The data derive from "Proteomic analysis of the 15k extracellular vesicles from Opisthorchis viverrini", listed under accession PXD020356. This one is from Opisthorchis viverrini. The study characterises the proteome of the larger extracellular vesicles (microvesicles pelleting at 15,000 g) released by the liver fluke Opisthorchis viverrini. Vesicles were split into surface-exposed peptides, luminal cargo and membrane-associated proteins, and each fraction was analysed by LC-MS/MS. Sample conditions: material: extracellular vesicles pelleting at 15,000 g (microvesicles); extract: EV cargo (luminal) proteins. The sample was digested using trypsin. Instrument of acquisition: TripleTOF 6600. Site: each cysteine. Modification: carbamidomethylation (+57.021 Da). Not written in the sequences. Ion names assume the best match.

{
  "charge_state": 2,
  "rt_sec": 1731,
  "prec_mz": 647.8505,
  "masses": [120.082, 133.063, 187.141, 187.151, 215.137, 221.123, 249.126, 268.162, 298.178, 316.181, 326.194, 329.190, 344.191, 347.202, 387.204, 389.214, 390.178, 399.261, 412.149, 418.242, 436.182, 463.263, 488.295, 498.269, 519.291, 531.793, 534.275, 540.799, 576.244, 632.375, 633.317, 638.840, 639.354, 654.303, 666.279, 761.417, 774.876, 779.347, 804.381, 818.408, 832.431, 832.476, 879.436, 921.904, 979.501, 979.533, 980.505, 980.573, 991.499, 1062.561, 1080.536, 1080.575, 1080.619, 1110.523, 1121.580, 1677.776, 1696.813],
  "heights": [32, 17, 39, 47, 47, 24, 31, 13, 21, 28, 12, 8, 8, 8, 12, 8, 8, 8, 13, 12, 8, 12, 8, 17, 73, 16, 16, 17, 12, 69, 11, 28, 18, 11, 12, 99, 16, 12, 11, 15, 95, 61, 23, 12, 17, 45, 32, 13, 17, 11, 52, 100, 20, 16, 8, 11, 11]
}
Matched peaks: {"y3": 347.202, "y4": 418.242, "y5": 519.291, "y6": 632.375, "y7": 761.417, "y9": 979.533, "y10": 1080.575, "y10^2": 540.799, "b2": 215.137, "b3": 316.181, "b4": 463.263, "y3-H2O": 329.190, "y10-H2O": 1062.561, "y10-H2O^2": 531.793, "b3-H2O": 298.178, "a2": 187.141, "p-H2O^2": 638.840, "TF internal": 249.126, "F immonium": 120.082}
Peptide matches:
1. TLTFAEITAATR (confidence 99%)
Mods: none
Molecular formula: C57H95N15O19
Intensity explained: 49%
Backbone bonds with an ion: 8 of 11
Precursor neutral mass: 1293.686 Da